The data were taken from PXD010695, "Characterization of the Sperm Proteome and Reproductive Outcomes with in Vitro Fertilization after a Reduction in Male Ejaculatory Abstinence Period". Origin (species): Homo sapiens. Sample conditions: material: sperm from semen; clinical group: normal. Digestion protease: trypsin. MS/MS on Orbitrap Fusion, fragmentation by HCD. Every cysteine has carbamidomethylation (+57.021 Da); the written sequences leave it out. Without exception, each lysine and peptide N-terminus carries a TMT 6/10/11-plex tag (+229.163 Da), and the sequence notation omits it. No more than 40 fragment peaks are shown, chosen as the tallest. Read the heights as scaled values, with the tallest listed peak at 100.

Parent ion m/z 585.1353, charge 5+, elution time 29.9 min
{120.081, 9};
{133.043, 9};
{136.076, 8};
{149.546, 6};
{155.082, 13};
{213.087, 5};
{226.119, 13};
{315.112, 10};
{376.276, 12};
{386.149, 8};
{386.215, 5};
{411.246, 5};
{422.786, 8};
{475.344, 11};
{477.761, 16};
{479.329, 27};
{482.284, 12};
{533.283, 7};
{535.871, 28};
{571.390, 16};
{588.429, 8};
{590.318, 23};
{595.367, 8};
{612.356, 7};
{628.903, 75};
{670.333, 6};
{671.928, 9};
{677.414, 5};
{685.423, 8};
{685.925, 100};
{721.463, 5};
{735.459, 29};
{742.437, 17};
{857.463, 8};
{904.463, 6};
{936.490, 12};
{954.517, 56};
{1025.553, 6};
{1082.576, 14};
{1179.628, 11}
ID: KGTVLLADNVICPGAPDFLAHVR
Probability correct: 99%
Other contenders: none
PTMs: only the fixed ones; Elemental formula: C126[13C]8H219N33[15N]2O35S; Theoretical neutral mass: 2920.6363 Da; Precursor error: +1.3 ppm; Share of listed intensity explained: 85%; Bond coverage: 17 of 22; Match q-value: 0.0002; Order not shown by the fragments: K1-V4, H21-R23
Assigned peaks:
{120.081, 9} = immonium F;
{133.043, 9} = immonium C(cam);
{136.076, 8} = unknown;
{149.546, 6} = unknown;
{155.082, 13} = PG internal;
{213.087, 5} = PD internal;
{226.119, 13} = PGA internal;
{315.112, 10} = CPG internal;
{376.276, 12} = unknown;
{386.149, 8} = CPGA internal;
{386.215, 5} = unknown;
{411.246, 5} = y_3;
{422.786, 8} = b_4(2+);
{475.344, 11} = unknown;
{477.761, 16} = y_8(2+);
{479.329, 27} = b_5(2+);
{482.284, 12} = y_4;
{533.283, 7} = y_10-NH3(2+);
{535.871, 28} = b_6(2+);
{571.390, 16} = b_7(2+);
{588.429, 8} = unknown;
{590.318, 23} = y_11(2+);
{595.367, 8} = y_5;
{612.356, 7} = unknown;
{628.903, 75} = b_8(2+);
{670.333, 6} = y_12(2+);
{671.928, 9} = unknown;
{677.414, 5} = b_9-NH3(2+);
{685.423, 8} = unknown;
{685.925, 100} = b_9(2+);
{721.463, 5} = unknown;
{735.459, 29} = b_10(2+);
{742.437, 17} = y_6;
{857.463, 8} = y_7;
{904.463, 6} = unknown;
{936.490, 12} = unknown;
{954.517, 56} = y_8;
{1025.553, 6} = y_9;
{1082.576, 14} = y_10;
{1179.628, 11} = y_11